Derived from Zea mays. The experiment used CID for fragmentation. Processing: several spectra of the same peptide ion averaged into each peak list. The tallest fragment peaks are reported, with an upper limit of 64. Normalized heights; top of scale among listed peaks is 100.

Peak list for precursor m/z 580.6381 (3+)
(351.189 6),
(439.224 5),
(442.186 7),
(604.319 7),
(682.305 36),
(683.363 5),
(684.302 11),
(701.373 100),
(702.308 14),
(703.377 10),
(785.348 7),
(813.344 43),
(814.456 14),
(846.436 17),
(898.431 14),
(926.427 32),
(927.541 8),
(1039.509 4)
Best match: SHLTQDMLIPNTELK - very likely, 90%
Share of listed intensity explained: 85% | Cleavages seen: 6 of 14
Peak assignments:
y6 701.373
b7 813.344
b6 682.305
b8 926.427
y7 814.456
a8 898.431
y8 927.541
a7 785.348
PNTE internal 442.186
y5 604.319
y6(2+) 351.189
y6-18 683.363
b4 439.224
b9 1039.509